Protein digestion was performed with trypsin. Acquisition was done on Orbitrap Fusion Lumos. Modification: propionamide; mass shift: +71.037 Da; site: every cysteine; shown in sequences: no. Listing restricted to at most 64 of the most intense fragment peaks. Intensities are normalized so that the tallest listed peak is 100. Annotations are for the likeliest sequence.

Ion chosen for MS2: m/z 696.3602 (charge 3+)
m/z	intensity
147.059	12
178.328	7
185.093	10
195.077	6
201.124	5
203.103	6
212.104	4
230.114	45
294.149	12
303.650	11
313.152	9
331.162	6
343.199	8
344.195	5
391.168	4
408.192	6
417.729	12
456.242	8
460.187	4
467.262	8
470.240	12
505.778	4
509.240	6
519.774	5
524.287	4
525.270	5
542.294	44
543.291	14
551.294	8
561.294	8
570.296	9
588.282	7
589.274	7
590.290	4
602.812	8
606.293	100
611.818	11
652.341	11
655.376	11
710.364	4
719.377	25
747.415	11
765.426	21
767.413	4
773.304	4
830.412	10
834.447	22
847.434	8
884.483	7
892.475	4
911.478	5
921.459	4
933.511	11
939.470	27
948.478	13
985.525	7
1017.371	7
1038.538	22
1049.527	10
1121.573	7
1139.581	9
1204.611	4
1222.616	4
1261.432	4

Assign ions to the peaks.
[(185.093, "internal TT-18"), (201.124, "internal VT"), (203.103, "internal TT"), (212.104, "b2-18"), (230.114, "b2"), (294.149, "y2"), (303.650, "y5^2"), (313.152, "internal PTN"), (331.162, "internal TTQ"), (343.199, "b3"), (344.195, "y3-64"), (391.168, "y3-17"), (408.192, "y3"), (460.187, "internal PTNM[Oxidation]"), (470.240, "b8^2"), (509.240, "y4"), (519.774, "b9^2"), (525.270, "y9^2"), (542.294, "y5-64"), (551.294, "b5"), (561.294, "b10-18^2"), (570.296, "b10^2"), (588.282, "y5-18"), (606.293, "y5"), (611.818, "b11-18^2"), (652.341, "b6"), (655.376, "y6-64"), (719.377, "y6"), (747.415, "b7-18"), (765.426, "b7"), (830.412, "y7-17"), (847.434, "y7"), (884.483, "y8-64"), (911.478, "a8"), (921.459, "b8-18"), (939.470, "b8"), (948.478, "y8"), (1038.538, "b9"), (1049.527, "y9"), (1121.573, "b10-18"), (1139.581, "b10"), (1222.616, "b11-18")]

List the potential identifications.
TQLAHTLCVTTQLPTNM[Oxidation]K (0.99)

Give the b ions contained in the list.
b2, b3, b5, b6, b7, b8, b9 and b10.

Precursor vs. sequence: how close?
Theoretical m/z 696.3590; mass error +1.8 ppm.